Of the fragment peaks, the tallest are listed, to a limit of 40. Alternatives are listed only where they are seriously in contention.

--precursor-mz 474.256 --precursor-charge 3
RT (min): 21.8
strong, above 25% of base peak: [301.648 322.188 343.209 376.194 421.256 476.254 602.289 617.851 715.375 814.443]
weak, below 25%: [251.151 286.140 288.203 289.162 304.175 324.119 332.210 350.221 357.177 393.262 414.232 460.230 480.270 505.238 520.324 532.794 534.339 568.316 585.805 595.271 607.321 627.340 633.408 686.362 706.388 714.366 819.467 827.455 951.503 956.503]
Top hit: DAVAIHVLPESGGR
Assignment confidence: 0.99
Molecular formula: C61H101N19O20 | Theoretical neutral mass: 1419.7470 Da | Explained intensity: 73% | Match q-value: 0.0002 | Protein: 1,4-alpha-glucan branching enzyme GlgB (glgB, Q1D654) | Residues: 46-59 | Neutral mass: 1419.746 Da
Explained peaks: {"int IH": 251.151, "b3": 286.140, "y3": 289.162, "y6^2": 301.648, "int AIH": 322.188, "int IHV": 350.221, "b4": 357.177, "y4": 376.194, "int VAIH": 421.256, "y9^2": 476.254, "y5": 505.238, "y10^2": 532.794, "y11^2": 568.316, "y6": 602.289, "b6": 607.321, "y12^2": 617.851, "b7": 706.388, "y7": 715.375, "y8": 814.443, "b8": 819.467, "y9": 951.503}

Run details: The sample under study is from Myxococcus xanthus DK 1622. The sample: strain: DK1622 background; material: cells. Proteins were proteolysed with trypsin. Instrument used: Orbitrap Exploris 480. Fragmentation used: HCD.